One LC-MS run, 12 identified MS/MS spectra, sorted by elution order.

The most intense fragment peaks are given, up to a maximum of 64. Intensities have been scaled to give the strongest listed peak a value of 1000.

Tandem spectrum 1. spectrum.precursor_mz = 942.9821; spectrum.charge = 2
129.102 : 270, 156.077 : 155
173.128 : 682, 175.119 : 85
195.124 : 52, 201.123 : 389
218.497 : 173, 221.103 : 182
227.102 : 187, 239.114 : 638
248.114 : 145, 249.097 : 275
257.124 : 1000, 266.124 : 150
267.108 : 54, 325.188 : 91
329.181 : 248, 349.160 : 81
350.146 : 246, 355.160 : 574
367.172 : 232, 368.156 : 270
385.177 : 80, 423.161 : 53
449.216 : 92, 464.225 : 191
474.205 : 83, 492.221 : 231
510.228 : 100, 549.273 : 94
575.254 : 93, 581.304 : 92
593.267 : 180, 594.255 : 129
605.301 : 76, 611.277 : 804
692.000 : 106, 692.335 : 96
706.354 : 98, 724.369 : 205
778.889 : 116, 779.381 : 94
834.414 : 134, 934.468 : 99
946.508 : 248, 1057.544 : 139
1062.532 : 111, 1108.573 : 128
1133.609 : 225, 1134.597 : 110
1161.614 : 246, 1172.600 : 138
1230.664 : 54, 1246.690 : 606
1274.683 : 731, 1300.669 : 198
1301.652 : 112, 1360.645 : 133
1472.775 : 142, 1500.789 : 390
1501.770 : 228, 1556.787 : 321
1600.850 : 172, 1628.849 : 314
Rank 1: TVQPVHDREVLPEQHT [0.99]
Modified residues: none; Mass error: +0.4 ppm; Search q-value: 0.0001
Identified fragments: 257.124 y2; 385.177 y3; 611.277 y5; 724.369 y6; 1108.573 y9; 1360.645 y11; 1556.787 y13; 778.889 y13²⁺; 201.123 b2; 329.181 b3; 1062.532 b9; 1161.614 b10; 581.304 b10²⁺; 1274.683 b11; 1500.789 b13; 1628.849 b14; 239.114 y2-H2O; 367.172 y3-H2O; 368.156 y3-NH3; 593.267 y5-H2O; 594.255 y5-NH3; 706.354 y6-H2O; 834.414 y14-NH3²⁺; 173.128 a2; 1133.609 a10; 1246.690 a11; 1472.775 a13; 1600.850 a14; 934.468 precursor-NH3²⁺; 227.102 internal-PE; 266.124 internal-QH; 325.188 internal-VQP; 355.160 internal-PEQ; 449.216 internal-PVHD; 492.221 internal-PEQH

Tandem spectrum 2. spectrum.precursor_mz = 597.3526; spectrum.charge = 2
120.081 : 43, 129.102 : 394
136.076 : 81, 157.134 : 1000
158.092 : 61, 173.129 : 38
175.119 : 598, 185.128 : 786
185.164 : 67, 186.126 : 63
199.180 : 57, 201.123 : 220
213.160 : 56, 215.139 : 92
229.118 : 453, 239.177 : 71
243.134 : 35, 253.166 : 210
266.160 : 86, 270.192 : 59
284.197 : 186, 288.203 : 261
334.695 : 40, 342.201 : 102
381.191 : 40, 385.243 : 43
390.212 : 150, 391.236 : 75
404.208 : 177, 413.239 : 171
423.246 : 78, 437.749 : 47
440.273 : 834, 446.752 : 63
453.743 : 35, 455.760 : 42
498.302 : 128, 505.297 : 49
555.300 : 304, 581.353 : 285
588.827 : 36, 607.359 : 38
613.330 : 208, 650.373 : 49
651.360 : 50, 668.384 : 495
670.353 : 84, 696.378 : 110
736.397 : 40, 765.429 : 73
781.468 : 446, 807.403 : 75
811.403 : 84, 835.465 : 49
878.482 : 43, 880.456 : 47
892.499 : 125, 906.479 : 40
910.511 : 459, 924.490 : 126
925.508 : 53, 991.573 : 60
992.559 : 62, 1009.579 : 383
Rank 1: AIVEIIDHKR [0.99]
Modified residues: none; Mass error: -1.8 ppm; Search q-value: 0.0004
Identified fragments: 175.119 y1; 440.273 y3; 555.300 y4; 668.384 y5; 334.695 y5²⁺; 781.468 y6; 391.236 y6²⁺; 910.511 y7; 455.760 y7²⁺; 1009.579 y8; 505.297 y8²⁺; 185.128 b2; 284.197 b3; 413.239 b4; 158.092 y1-NH3; 423.246 y3-NH3; 650.373 y5-H2O; 651.360 y5-NH3; 892.499 y7-H2O; 446.752 y7-H2O²⁺; 991.573 y8-H2O; 992.559 y8-NH3; 157.134 a2; 385.243 a4; 185.164 internal-IV-CO; 201.123 internal-VE-CO; 213.160 internal-IV; 215.139 internal-EI-CO; 229.118 internal-VE; 243.134 internal-EI; 266.160 internal-HK; 342.201 internal-IVE; 381.191 internal-DHK

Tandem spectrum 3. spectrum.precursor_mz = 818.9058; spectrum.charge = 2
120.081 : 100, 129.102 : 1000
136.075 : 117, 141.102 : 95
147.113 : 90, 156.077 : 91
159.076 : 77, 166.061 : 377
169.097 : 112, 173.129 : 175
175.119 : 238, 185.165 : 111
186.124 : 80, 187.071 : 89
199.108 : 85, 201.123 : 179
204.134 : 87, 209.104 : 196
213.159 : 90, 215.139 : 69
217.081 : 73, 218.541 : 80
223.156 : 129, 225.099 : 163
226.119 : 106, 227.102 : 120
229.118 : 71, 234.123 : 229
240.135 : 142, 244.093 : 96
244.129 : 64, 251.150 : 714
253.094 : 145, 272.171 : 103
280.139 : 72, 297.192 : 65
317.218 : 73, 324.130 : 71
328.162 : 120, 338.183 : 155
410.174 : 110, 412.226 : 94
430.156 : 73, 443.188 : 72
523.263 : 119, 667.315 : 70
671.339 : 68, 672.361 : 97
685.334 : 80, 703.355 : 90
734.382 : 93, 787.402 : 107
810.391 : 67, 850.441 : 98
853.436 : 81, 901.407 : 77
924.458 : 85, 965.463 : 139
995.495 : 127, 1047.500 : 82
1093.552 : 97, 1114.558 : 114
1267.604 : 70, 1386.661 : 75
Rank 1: DAQDLKDFSKESPR as its M+1 isotope [0.85]
Modified residues: none
Identified fragments: 175.119 y1; 272.171 y2; 850.441 y7; 965.463 y8; 1093.552 y9; 187.071 b2; 430.156 b4; 671.339 b6; 159.076 a2; 120.081 immonium F

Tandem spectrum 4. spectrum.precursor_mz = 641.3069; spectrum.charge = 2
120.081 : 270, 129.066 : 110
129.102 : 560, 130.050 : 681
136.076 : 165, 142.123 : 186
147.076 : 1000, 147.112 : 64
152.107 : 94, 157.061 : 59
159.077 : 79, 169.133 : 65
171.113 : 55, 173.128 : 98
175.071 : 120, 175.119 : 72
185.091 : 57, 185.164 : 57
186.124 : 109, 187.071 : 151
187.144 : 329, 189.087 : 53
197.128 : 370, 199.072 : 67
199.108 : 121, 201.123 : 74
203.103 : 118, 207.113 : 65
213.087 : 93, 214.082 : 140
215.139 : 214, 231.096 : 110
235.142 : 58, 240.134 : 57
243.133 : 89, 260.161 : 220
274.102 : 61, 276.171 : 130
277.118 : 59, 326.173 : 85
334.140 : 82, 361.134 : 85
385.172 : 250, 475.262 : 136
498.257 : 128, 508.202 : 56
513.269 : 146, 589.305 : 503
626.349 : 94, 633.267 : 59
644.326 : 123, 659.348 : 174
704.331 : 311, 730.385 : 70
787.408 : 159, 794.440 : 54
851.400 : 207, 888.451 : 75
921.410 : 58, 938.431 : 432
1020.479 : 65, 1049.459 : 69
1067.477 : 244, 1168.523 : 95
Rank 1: LTESFDNGRGSV [0.99]
Modified residues: none; Mass error: -0.3 ppm; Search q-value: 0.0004
Identified fragments: 475.262 y5; 589.305 y6; 704.331 y7; 851.400 y8; 938.431 y9; 1067.477 y10; 1168.523 y11; 215.139 b2; 1020.479 b9; 921.410 y9-NH3; 1049.459 y10-H2O; 197.128 b2-H2O; 326.173 b3-H2O; 187.144 a2; 120.081 immonium F

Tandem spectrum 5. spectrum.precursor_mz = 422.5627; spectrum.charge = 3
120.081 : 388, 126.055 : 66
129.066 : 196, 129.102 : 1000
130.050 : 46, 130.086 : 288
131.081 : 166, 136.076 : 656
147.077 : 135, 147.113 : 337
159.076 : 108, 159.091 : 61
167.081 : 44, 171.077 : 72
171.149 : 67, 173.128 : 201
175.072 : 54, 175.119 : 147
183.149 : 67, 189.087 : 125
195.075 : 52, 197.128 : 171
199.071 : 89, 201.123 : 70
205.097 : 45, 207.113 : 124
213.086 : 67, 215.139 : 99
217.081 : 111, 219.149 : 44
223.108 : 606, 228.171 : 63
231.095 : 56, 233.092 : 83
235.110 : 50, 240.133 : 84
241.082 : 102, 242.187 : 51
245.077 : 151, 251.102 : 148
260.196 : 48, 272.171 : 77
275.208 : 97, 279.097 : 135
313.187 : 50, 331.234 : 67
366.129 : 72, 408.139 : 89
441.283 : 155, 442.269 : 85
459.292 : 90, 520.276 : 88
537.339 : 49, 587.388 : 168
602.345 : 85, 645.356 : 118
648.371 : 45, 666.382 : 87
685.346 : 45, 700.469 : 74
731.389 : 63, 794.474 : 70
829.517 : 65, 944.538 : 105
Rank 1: ASYDEIKQAIK [0.99]
Modified residues: none; Mass error: -0.0 ppm; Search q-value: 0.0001
Identified fragments: 147.113 y1; 260.196 y2; 331.234 y3; 459.292 y4; 587.388 y5; 700.469 y6; 829.517 y7; 944.538 y8; 159.076 b2; 129.102 y1-H2O; 130.086 y1-NH3; 242.187 y2-H2O; 441.283 y4-H2O; 442.269 y4-NH3; 131.081 a2; 313.187 internal-QAI; 366.129 internal-SYD; 408.139 internal-YDE; 136.076 immonium Y

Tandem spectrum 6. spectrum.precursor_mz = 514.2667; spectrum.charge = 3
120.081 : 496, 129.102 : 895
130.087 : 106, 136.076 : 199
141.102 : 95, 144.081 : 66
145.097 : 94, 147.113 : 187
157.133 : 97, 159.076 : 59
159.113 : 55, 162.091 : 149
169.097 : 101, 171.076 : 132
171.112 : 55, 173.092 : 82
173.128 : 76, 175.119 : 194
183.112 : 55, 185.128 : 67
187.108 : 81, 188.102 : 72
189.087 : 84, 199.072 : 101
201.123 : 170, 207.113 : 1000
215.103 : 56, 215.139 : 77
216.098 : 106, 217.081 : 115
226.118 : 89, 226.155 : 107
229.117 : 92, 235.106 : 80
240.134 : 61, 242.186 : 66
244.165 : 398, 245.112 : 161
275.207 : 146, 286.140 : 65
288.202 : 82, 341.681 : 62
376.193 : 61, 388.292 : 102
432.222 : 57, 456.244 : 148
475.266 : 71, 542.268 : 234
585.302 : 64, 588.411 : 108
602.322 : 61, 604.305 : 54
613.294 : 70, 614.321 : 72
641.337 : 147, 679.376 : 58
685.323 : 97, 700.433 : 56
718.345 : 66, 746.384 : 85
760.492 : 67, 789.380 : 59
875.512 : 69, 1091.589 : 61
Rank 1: SFNTDTDTASIIKK [0.98]
Modified residues: none; Mass error: +0.1 ppm; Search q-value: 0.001
Identified fragments: 147.113 y1; 275.207 y2; 388.292 y3; 588.411 y5; 760.492 y7; 875.512 y8; 1091.589 y10; 235.106 b2; 129.102 y1-H2O; 130.087 y1-NH3; 207.113 a2; 120.081 immonium F

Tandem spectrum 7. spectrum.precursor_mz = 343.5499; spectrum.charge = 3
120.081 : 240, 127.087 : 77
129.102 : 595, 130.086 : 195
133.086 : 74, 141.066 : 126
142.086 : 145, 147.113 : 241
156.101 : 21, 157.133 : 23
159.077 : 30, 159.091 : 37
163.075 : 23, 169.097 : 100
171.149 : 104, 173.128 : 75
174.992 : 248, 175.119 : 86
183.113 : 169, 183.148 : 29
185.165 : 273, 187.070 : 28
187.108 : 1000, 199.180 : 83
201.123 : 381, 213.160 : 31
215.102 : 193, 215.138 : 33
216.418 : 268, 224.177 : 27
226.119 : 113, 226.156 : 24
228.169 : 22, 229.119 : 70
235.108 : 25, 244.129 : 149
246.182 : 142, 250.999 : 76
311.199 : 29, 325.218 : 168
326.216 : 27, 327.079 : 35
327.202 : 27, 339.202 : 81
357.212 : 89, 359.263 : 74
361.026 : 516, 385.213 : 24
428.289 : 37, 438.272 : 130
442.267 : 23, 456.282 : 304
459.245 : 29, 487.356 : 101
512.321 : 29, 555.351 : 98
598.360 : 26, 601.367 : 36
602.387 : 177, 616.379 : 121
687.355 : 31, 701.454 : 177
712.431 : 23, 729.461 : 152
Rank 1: LDVVDKIVK [0.99]
Modified residues: none; Mass error: +0.1 ppm; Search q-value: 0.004
Identified fragments: 147.113 y1; 246.182 y2; 359.263 y3; 487.356 y4; 602.387 y5; 701.454 y6; 229.119 b2; 129.102 y1-H2O; 130.086 y1-NH3; 228.169 y2-H2O; 201.123 a2

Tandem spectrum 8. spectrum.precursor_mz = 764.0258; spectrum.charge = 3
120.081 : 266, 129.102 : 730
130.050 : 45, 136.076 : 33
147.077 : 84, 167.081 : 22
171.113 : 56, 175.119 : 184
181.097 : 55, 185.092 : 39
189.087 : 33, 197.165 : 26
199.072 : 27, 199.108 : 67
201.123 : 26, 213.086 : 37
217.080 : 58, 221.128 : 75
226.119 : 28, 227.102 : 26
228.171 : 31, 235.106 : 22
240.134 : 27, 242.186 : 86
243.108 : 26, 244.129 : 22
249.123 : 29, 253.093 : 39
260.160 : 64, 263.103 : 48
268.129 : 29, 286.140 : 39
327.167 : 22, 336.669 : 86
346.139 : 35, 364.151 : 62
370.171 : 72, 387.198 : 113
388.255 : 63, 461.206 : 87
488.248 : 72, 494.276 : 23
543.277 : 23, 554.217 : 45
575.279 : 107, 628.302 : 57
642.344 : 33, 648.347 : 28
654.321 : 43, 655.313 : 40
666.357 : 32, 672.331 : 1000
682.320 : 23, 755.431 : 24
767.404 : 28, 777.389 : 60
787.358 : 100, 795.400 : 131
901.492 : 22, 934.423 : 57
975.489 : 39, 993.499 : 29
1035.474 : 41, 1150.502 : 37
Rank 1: LKDHTAEPTFDTFDPSTPDR [0.98]
Modified residues: none; Mass error: +0.3 ppm; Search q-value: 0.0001
Identified fragments: 175.119 y1; 387.198 y3; 488.248 y4; 575.279 y5; 672.331 y6; 336.669 y6²⁺; 787.358 y7; 934.423 y8; 1035.474 y9; 1150.502 y10; 242.186 b2; 494.276 b4; 666.357 b6; 795.400 b7; 993.499 b9; 628.302 b11²⁺; 370.171 y3-NH3; 654.321 y6-H2O; 648.347 b6-H2O; 777.389 b7-H2O; 975.489 b9-H2O; 767.404 a7; 167.081 internal-PS-H2O; 171.113 internal-PT-CO; 181.097 internal-PT-H2O; 185.092 internal-PS; 189.087 internal-ST; 199.072 internal-DT-H2O; 199.108 internal-PT; 213.086 internal-DP; 217.080 internal-DT; 221.128 internal-TF-CO; 227.102 internal-EP; 235.106 internal-FD-CO; 244.129 internal-KD; 249.123 internal-TF; 253.093 internal-DH; 263.103 internal-FD; 268.129 internal-PST-H2O; 286.140 internal-PST; 346.139 internal-TFD-H2O; 364.151 internal-TFD; 461.206 internal-PTFD; 120.081 immonium F

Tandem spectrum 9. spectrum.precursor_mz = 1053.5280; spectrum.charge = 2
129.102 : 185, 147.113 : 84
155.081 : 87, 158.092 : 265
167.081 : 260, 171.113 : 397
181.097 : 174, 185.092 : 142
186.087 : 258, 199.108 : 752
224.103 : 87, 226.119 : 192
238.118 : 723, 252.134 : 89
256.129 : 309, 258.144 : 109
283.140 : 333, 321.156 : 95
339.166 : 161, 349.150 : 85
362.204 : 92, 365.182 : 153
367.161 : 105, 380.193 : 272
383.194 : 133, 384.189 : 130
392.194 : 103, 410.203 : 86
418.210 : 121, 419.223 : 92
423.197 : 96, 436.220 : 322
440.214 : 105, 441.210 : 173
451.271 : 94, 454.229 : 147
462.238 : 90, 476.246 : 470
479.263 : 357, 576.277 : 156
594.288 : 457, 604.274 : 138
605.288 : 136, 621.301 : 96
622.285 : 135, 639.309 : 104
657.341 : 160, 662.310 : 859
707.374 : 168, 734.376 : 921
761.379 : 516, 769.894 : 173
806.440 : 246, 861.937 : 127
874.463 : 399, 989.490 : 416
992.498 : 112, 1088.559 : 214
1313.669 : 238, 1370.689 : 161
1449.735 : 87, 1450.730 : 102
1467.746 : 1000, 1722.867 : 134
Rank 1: NAPTPSAPGPQVDIVGEGGSQK [0.99]
Modified residues: none; Mass error: +1.2 ppm; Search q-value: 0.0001
Identified fragments: 147.113 y1; 362.204 y3; 419.223 y4; 476.246 y5; 605.288 y6; 662.310 y7; 761.379 y8; 874.463 y9; 989.490 y10; 1088.559 y11; 1313.669 y13; 657.341 y13²⁺; 1370.689 y14; 1467.746 y15; 734.376 y15²⁺; 769.894 y16²⁺; 1722.867 y18; 861.937 y18²⁺; 186.087 b2; 283.140 b3; 384.189 b4; 639.309 b7; 129.102 y1-H2O; 258.144 y2-NH3; 1449.735 y15-H2O; 1450.730 y15-NH3; 367.161 b4-NH3; 621.301 b7-H2O; 622.285 b7-NH3; 158.092 a2; 155.081 internal-PG; 167.081 internal-PS-H2O; 171.113 internal-PT-CO; 181.097 internal-PT-H2O; 185.092 internal-PS; 199.108 internal-PT; 226.119 internal-PQ; 238.118 internal-PSA-H2O; 252.134 internal-PGP; 256.129 internal-PSA; 380.193 internal-PGPQ; 383.194 internal-PTPS; 410.203 internal-PSAPG; 440.214 internal-PQVD; 454.229 internal-PTPSA; 479.263 internal-PGPQV; 594.288 internal-PGPQVD

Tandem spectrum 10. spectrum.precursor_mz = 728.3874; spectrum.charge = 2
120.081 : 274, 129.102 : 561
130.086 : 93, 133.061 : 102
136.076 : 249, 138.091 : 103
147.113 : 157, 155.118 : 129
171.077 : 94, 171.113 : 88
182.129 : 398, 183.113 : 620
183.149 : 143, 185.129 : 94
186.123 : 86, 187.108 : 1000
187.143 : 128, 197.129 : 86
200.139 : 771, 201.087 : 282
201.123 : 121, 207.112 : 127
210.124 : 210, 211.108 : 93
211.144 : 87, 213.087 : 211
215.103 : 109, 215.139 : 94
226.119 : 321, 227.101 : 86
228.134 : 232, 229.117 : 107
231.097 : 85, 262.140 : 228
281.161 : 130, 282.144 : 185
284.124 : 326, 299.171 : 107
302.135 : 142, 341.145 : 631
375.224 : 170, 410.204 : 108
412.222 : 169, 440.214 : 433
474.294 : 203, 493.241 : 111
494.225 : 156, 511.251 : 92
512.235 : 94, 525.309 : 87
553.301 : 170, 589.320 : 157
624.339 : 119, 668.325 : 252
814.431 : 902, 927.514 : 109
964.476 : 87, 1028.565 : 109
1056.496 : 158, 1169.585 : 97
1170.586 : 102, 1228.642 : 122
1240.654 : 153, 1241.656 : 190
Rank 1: QVAETLPQDVLDK [0.99]
Modified residues: none; Mass error: -1.0 ppm; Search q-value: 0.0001
Identified fragments: 147.113 y1; 262.140 y2; 375.224 y3; 474.294 y4; 589.320 y5; 814.431 y7; 927.514 y8; 1028.565 y9; 1228.642 y11; 228.134 b2; 299.171 b3; 129.102 y1-H2O; 130.086 y1-NH3; 210.124 b2-H2O; 211.108 b2-NH3; 281.161 b3-H2O; 282.144 b3-NH3; 410.204 b4-H2O; 511.251 b5-H2O; 512.235 b5-NH3; 624.339 b6-H2O; 964.476 b9-H2O; 200.139 a2; 284.124 internal-AET-H2O; 302.135 internal-AET; 341.145 internal-PQD; 440.214 internal-PQDV; 553.301 internal-PQDVL; 668.325 internal-PQDVLD

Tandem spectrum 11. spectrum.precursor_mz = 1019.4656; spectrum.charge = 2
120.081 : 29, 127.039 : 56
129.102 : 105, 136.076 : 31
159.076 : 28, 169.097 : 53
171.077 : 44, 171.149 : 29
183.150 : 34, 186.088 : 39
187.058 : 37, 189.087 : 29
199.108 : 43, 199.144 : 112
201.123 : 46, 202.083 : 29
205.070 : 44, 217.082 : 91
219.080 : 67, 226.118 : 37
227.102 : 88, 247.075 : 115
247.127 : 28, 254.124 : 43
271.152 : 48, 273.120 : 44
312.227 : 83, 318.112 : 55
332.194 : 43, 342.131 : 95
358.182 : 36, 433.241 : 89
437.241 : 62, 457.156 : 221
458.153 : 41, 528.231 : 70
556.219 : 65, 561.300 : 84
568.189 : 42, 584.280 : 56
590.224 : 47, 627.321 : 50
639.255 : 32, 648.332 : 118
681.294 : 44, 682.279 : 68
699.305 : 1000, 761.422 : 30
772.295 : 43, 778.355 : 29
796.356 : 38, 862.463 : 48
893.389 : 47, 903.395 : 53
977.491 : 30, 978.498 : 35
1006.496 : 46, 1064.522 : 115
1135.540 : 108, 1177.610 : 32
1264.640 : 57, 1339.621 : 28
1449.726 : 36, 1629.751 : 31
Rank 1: NRSPEDPPIEPEDDVTDL [0.90]
Modified residues: none; Mass error: -0.4 ppm; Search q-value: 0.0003
Identified fragments: 247.127 y2; 903.395 y8; 1339.621 y12; 271.152 b2; 358.182 b3; 584.280 b5; 699.305 b6; 796.356 b7; 1006.496 b9; 1135.540 b10; 254.124 b2-NH3; 681.294 b6-H2O; 682.279 b6-NH3; 778.355 b7-H2O; 978.498 a9; 342.131 internal-PED; 437.241 internal-PPIE; 457.156 internal-PEDD

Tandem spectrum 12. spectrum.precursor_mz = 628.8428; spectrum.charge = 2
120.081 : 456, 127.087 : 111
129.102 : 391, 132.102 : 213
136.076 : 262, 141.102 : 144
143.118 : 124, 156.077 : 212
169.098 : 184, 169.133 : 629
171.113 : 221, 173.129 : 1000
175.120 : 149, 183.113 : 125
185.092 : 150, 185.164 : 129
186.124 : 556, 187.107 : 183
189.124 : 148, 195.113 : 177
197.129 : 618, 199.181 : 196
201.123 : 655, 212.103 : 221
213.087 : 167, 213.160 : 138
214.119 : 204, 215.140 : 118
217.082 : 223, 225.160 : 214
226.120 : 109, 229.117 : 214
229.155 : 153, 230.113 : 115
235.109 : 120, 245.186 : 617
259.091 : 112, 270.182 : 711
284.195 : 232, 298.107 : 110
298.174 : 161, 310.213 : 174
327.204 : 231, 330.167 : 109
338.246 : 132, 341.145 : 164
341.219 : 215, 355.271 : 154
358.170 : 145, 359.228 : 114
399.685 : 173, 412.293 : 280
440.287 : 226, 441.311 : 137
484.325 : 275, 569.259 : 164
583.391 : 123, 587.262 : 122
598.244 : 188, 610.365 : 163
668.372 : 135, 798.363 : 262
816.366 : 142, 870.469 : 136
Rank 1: TVEEGAQTPVLL [0.99]
Modified residues: none; Mass error: +4.0 ppm; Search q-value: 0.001
Identified fragments: 132.102 y1; 245.186 y2; 441.311 y4; 201.123 b2; 330.167 b3; 587.262 b6; 816.366 b8; 183.113 b2-H2O; 569.259 b6-H2O; 798.363 b8-H2O; 173.129 a2; 298.174 internal-TPV; 310.213 internal-PVL; 358.170 internal-GAQT

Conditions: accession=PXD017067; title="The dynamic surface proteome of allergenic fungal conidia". Experimental condition: organism: Alternaria alternata; material: resting conidia. The peptides come from proteins digested with trypsin. The measurements were made on Q Exactive.